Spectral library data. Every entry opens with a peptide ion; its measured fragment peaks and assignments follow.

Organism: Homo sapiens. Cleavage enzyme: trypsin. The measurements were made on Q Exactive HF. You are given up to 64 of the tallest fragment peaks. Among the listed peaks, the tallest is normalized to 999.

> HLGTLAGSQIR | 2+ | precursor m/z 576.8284
moz = 101.071 | i = 87 | ion = imm(Q); moz = 103.083 | i = 14; moz = 108.256 | i = 10; moz = 110.072 | i = 733 | ion = imm(H); moz = 117.283 | i = 11; moz = 129.102 | i = 51; moz = 135.988 | i = 12; moz = 136.076 | i = 26; moz = 138.066 | i = 47; moz = 147.113 | i = 16
moz = 156.141 | i = 11; moz = 157.133 | i = 109 | ion = LA-CO internal; moz = 173.128 | i = 15; moz = 175.119 | i = 111 | ion = y1; moz = 178.134 | i = 80; moz = 185.127 | i = 29 | ion = LA internal; moz = 187.108 | i = 11; moz = 206.129 | i = 25; moz = 208.476 | i = 16; moz = 223.155 | i = 659 | ion = a2
moz = 234.122 | i = 18; moz = 251.150 | i = 643 | ion = b2; moz = 271.177 | i = 15 | ion = y2-NH3; moz = 272.161 | i = 19 | ion = LGT internal; moz = 276.159 | i = 15; moz = 288.203 | i = 20 | ion = y2; moz = 290.161 | i = 97 | ion = b3-H2O; moz = 305.975 | i = 22; moz = 313.190 | i = 16; moz = 391.207 | i = 17 | ion = b4-H2O
moz = 397.209 | i = 26; moz = 409.219 | i = 22 | ion = b4; moz = 475.240 | i = 19; moz = 494.299 | i = 14; moz = 527.341 | i = 28; moz = 558.814 | i = 17; moz = 560.316 | i = 92 | ion = y5; moz = 567.820 | i = 71 | ion = prec-H2O 2+; moz = 568.269 | i = 82; moz = 631.351 | i = 173 | ion = y6
moz = 667.340 | i = 46; moz = 744.433 | i = 117 | ion = y7; moz = 768.388 | i = 62; moz = 839.419 | i = 49; moz = 845.481 | i = 101 | ion = y8; moz = 858.473 | i = 20; moz = 884.489 | i = 56 | ion = y9-H2O; moz = 902.505 | i = 999 | ion = y9; moz = 950.456 | i = 25; moz = 997.582 | i = 14 | ion = y10-H2O
moz = 1015.586 | i = 342 | ion = y10; moz = 1025.550 | i = 16; moz = 1171.932 | i = 14
How sure: 99%

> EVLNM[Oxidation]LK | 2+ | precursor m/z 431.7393
moz = 110.072 | i = 739; moz = 120.081 | i = 113; moz = 129.102 | i = 490 | ion = y1-H2O; moz = 130.086 | i = 96 | ion = y1-NH3; moz = 134.634 | i = 73; moz = 136.075 | i = 103; moz = 143.117 | i = 98; moz = 147.112 | i = 149 | ion = y1; moz = 158.092 | i = 302; moz = 159.091 | i = 105
moz = 171.114 | i = 73; moz = 175.119 | i = 451; moz = 183.113 | i = 999; moz = 185.164 | i = 99; moz = 201.123 | i = 538 | ion = a2; moz = 208.700 | i = 140; moz = 211.108 | i = 108 | ion = b2-H2O; moz = 223.155 | i = 285; moz = 228.133 | i = 87; moz = 246.156 | i = 80
moz = 251.150 | i = 119; moz = 260.197 | i = 100 | ion = y2; moz = 261.154 | i = 82; moz = 299.159 | i = 71; moz = 375.168 | i = 104 | ion = LNM[Oxidation] internal; moz = 407.232 | i = 110 | ion = y3; moz = 457.279 | i = 215 | ion = y4-CH4SO; moz = 504.250 | i = 91 | ion = y4-NH3; moz = 521.274 | i = 432 | ion = y4; moz = 530.318 | i = 82
moz = 570.358 | i = 435 | ion = y5-CH4SO; moz = 611.271 | i = 89; moz = 634.359 | i = 583 | ion = y5; moz = 724.363 | i = 109
How sure: 99%

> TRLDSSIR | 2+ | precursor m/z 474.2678
moz = 103.086 | i = 22; moz = 110.072 | i = 37; moz = 110.896 | i = 17; moz = 112.088 | i = 31 | ion = imm(R-NH3); moz = 115.087 | i = 26; moz = 116.071 | i = 36; moz = 129.102 | i = 206; moz = 130.086 | i = 80; moz = 141.102 | i = 101; moz = 147.113 | i = 181
moz = 158.092 | i = 140 | ion = y1-NH3; moz = 159.091 | i = 20; moz = 162.284 | i = 19; moz = 168.164 | i = 20; moz = 173.129 | i = 30; moz = 174.089 | i = 25; moz = 175.119 | i = 999 | ion = y1; moz = 183.090 | i = 21; moz = 201.103 | i = 25; moz = 209.751 | i = 29
moz = 215.139 | i = 42; moz = 230.680 | i = 19; moz = 231.035 | i = 18; moz = 235.120 | i = 27 | ion = b4-NH3 2+; moz = 241.130 | i = 80 | ion = b2-NH3; moz = 260.196 | i = 26; moz = 271.174 | i = 27 | ion = y2-NH3; moz = 272.175 | i = 83; moz = 282.160 | i = 207; moz = 284.163 | i = 23
moz = 300.170 | i = 179; moz = 306.021 | i = 22; moz = 310.154 | i = 115; moz = 327.141 | i = 18; moz = 344.172 | i = 203; moz = 361.196 | i = 35; moz = 415.231 | i = 26 | ion = y7-NH3 2+; moz = 435.235 | i = 23; moz = 439.239 | i = 46; moz = 444.744 | i = 21
moz = 452.253 | i = 90; moz = 456.260 | i = 254; moz = 457.254 | i = 113; moz = 462.267 | i = 170 | ion = y4; moz = 465.263 | i = 95 | ion = prec-H2O 2+; moz = 486.264 | i = 97 | ion = b4; moz = 531.282 | i = 21; moz = 577.296 | i = 98 | ion = y5; moz = 626.400 | i = 35; moz = 660.330 | i = 92 | ion = b6
moz = 690.379 | i = 163 | ion = y6; moz = 745.417 | i = 40; moz = 773.403 | i = 35; moz = 810.477 | i = 35; moz = 859.307 | i = 22
How sure: 99%